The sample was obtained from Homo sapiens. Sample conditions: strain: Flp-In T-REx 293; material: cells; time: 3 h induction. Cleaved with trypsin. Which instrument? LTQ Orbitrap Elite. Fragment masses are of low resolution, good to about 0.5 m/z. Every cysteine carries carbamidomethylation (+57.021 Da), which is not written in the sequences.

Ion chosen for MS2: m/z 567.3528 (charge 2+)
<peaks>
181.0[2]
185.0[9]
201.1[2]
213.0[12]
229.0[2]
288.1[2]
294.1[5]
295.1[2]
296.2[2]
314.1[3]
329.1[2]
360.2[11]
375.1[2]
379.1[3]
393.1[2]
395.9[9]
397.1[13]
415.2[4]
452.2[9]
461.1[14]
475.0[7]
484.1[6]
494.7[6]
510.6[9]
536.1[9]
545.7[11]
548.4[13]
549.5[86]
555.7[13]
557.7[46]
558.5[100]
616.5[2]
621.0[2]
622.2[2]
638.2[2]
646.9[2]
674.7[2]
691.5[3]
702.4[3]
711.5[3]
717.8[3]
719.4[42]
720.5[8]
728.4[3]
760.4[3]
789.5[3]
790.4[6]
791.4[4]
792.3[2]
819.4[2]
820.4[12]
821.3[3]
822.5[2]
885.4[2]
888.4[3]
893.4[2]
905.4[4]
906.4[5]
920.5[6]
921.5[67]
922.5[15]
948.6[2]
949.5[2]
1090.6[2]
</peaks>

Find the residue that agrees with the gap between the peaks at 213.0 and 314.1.
Gap: 101.1 | Match: threonine (T) | Residue mass: 101.0

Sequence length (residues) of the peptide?
10 residues long.

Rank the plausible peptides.
IVTTPQTVLR[Label:13C(6)] [almost certain, 99%]

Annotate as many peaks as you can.
181.0 = y1; 185.0 = a2; 213.0 = b2; 294.1 = y2; 314.1 = b3; 360.2 = y6++; 393.1 = y3; 397.1 = b4-H2O; 415.2 = b4; 452.2 = y8-H2O++; 461.1 = y8++; 510.6 = y9++; 558.5 = p-H2O++; 702.4 = y6-NH3; 719.4 = y6; 720.5 = y6 M+1; 820.4 = y7; 821.3 = y7 M+1; 921.5 = y8; 922.5 = y8 M+1